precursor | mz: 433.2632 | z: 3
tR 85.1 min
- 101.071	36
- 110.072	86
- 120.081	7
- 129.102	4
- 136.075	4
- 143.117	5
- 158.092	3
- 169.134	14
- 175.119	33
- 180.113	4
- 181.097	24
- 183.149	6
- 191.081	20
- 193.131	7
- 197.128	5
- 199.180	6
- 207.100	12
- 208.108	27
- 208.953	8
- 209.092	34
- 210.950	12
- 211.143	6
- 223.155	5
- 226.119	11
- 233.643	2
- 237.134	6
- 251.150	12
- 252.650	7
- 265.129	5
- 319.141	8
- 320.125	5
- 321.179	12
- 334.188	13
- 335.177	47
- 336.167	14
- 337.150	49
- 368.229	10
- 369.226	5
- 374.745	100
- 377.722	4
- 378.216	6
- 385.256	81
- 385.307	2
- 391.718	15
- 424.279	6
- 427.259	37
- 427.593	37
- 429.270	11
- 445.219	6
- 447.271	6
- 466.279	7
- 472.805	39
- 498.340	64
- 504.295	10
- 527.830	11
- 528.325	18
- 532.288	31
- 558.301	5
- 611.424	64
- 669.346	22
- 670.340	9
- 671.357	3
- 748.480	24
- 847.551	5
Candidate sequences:
* QPQPVHLLPLR, firm, 99%
Modifications: none
Formula: C60H100N18O14
Monoisotopic mass: 1296.7666 Da
Neutral mass: 1296.768 Da
Marked peaks: a1 at 101.071; imm H at 110.072; y1-NH3 at 158.092; int PV-CO at 169.134; y1 at 175.119; int LP-CO at 183.149; y3++ at 193.131; int PV at 197.128; b2-H2O at 208.108; b2-NH3 at 209.092; int LP at 211.143; int HL-CO at 223.155; b2 at 226.119; int VH at 237.134; int HL at 251.150; int PVH at 334.188; b6-H2O++ at 335.177; b3-H2O at 336.167; b3-NH3 at 337.150; y3-NH3 at 368.229; y6++ at 374.745; y3 at 385.256; b7-H2O++ at 391.718; y7++ at 424.279; p-H2O+++ at 427.259; p-H2O+++ 13C at 427.593; int PVHL at 447.271; y8++ at 472.805; y4 at 498.340; y9-NH3++ at 528.325; b5-H2O at 532.288; y5 at 611.424; b6-H2O at 669.346; y6 at 748.480; y7 at 847.551

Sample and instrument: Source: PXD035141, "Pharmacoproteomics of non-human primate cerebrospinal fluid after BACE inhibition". In terms of species, the sample is from Macaca mulatta. Conditions of this sample: material: cerebrospinal fluid. The enzyme used for digestion was trypsin. Instrument and fragmentation method: Q Exactive, HCD.